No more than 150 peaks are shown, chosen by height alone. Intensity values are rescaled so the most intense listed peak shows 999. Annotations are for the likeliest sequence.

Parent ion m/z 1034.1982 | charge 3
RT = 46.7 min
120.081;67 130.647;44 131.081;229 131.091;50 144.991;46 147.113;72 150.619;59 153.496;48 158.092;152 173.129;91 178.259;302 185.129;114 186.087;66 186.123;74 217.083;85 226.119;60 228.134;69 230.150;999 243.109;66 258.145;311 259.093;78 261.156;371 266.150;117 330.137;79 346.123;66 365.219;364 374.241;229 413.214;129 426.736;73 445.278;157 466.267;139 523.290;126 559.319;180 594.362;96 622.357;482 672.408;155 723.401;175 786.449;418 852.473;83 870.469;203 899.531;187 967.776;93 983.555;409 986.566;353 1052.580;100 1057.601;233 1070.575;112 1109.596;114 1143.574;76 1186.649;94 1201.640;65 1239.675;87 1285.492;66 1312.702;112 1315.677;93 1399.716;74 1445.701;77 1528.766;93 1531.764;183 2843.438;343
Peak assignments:
a2 230.15
b6 622.36
y7 786.45
y2 261.16
int. VPPA 365.22
y9 986.57
y28 2843.44
b2 258.15
y10 1057.60
y2(2+) 131.08
y3 374.24
y8 899.53
y14 1531.76
y5 559.32
b7 723.40
y4 445.28
y6 672.41
int. GQ-CO 158.09
int. PPAVT 466.27
int. NLNA 413.21
b5 523.29
int. PPA 266.15
int. AI 185.13
b11-H2O 1109.60
a6 594.36
y11 1186.65
y12 1315.68
int. SE 217.08
int. EE 259.09
y1 147.11
int. IN 228.13
immonium F 120.08
int. GQ 186.09
int. SEE 346.12
int. GGQ 243.11
First choice: [Carbamidomethyl]-TVPPAVTGVTFLSGGQSEEEASINLNAINK
Estimated confidence: 70%
Neutral mass: 3099.573 Da

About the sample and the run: Recorded for this sample: material: aldolase protein. Peptides were generated by digestion with trypsin. The technique used to fragment the peptides was HCD.